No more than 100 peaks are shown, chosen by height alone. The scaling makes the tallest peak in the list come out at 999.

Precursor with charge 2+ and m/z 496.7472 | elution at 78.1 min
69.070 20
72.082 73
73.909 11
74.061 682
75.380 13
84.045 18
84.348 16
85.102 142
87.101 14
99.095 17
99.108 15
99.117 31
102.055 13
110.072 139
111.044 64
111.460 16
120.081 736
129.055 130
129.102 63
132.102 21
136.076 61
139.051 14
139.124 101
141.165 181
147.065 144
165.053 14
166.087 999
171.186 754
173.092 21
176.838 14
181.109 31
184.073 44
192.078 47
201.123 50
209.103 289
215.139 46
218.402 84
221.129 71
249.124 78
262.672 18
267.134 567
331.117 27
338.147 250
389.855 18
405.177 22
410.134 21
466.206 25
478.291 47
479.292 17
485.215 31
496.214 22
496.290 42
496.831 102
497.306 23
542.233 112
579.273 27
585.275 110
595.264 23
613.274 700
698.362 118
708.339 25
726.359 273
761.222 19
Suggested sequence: AHEFGAITF
P(correct): 0.99
Molecular formula: C47H65N11O13
Matched intensity: 66%
Bonds covered: 7 of 8
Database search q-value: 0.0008
Protein: 5-aminolevulinate synthase, non-specific, mitochondrial (ALAS1, P13196)
Organism: Homo sapiens
Precursor neutral mass: 991.480 Da
Order taken from the database: A1-H2
Fragment matches: 74.06 -> immonium T, 84.05 -> immonium E-H2O, 102.06 -> immonium E, 110.07 -> immonium H, 120.08 -> immonium F, 166.09 -> y1, 181.11 -> a2, 209.10 -> b2, 215.14 -> internal IT, 249.12 -> y2-H2O, 267.13 -> y2, 338.15 -> b3, 405.18 -> internal EFGA, 485.22 -> b4, 542.23 -> b5, 585.28 -> a6, 595.26 -> b6-H2O, 613.27 -> b6, 698.36 -> a7, 726.36 -> b7

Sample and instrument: The sample was taken from Homo sapiens. Sample details: extract: MHC class I immunoprecipitated peptides. The samples were not digested with a protease. The instrument used was orbitrap.